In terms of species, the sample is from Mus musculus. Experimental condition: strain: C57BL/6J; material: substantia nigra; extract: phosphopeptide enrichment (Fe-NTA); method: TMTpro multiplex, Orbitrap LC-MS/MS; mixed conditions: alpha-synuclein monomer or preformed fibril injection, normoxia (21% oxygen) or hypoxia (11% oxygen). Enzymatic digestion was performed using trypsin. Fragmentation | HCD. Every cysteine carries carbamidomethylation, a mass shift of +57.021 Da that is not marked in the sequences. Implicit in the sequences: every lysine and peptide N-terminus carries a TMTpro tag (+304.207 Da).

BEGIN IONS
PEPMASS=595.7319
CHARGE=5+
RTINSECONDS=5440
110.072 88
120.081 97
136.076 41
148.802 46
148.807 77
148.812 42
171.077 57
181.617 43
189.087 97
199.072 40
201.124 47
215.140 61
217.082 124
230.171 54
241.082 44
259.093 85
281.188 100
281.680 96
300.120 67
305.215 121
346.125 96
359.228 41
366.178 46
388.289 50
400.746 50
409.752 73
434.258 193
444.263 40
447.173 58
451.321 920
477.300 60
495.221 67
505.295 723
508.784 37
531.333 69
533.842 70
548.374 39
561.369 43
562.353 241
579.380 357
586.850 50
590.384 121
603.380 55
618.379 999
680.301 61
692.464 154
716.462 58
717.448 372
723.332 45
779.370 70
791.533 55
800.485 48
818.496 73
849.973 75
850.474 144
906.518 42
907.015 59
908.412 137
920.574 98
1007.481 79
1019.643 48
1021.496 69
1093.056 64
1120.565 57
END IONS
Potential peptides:
  EAIVTSEELGQDLEHVEVLQK (99%)
Formula: C118[13C]14H218N28[15N]4O44
Calculated mass: 2973.6156 Da
Error: +2.5 ppm
Bonds covered: 13 of 20
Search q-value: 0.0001
Protein: Spectrin alpha chain, non-erythrocytic 1 (Sptan1, P16546)
Organism: Mus musculus
Measured neutral mass: 2973.623 Da
Stretches of unproven order: S6-E8, G10-H15
Annotation:
m/z 110.07: immonium H
m/z 171.08: TS-H2O internal
m/z 189.09: TS internal
m/z 199.07: SE-H2O internal
m/z 201.12: VT internal
m/z 217.08: SE internal
m/z 241.08: EE-H2O internal
m/z 259.09: EE internal
m/z 281.68: y2-NH3++
m/z 305.22: cleaved tag
m/z 346.13: SEE internal
m/z 366.18: EHV internal
m/z 434.26: b1+
m/z 447.17: TSEE internal
m/z 451.32: y1+
m/z 477.30: a2+
m/z 495.22: DLEH internal
m/z 505.30: b2+
m/z 561.37: y2-H2O+
m/z 562.35: y2-NH3+
m/z 579.38: y2+
m/z 590.38: a3+
m/z 618.38: b3+
m/z 692.46: y3+
m/z 717.45: b4+
m/z 791.53: y4+
m/z 800.49: b5-H2O+
m/z 818.50: b5+
m/z 849.97: y12++
m/z 850.47: y12++ 13C
m/z 906.52: y13++
m/z 907.02: y13++ 13C
m/z 920.57: y5+
m/z 1019.64: y6+